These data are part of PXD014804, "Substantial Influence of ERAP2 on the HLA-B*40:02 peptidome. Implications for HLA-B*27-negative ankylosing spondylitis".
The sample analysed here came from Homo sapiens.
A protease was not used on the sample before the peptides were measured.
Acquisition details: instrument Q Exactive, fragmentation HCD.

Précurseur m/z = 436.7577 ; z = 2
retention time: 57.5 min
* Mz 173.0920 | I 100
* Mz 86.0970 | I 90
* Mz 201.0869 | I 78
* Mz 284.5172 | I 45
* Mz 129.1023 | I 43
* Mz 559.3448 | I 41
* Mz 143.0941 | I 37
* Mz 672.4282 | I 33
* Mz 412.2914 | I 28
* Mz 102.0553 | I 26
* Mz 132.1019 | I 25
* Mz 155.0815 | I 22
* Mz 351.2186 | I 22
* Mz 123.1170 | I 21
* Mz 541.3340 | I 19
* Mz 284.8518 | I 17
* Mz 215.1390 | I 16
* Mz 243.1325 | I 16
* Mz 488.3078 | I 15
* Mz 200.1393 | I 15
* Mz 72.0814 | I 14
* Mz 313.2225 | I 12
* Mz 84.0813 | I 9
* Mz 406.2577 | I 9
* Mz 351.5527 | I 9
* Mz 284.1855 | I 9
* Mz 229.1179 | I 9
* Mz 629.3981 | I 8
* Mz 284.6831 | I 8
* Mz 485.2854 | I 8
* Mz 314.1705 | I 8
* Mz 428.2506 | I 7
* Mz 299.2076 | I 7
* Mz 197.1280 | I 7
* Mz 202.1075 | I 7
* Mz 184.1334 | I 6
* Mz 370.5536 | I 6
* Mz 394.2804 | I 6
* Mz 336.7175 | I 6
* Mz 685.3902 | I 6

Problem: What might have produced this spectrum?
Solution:
1. AEIAKVEL: 99%

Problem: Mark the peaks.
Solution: a2 173.09, imm. L/I 86.10, b2 201.09, y5 559.34, y6 672.43, IAKV internal 412.29, imm. E 102.06, y1 132.10, y5-H2O 541.33, y2-H2O 243.13, y4 488.31, AK internal 200.14, imm. V 72.08, IAK internal 313.22, imm. K-NH3 84.08, VE internal 229.12, b3 314.17, AKVE internal 428.25, AKV internal 299.21, y6++ 336.72

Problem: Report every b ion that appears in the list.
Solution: b2 and b3.

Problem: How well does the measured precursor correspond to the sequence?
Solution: Theoretical m/z = 436.7580, thus error = -0.7 ppm.

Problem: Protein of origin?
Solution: Non-POU domain-containing octamer-binding protein (NONO, Q15233), residues 122 to 129.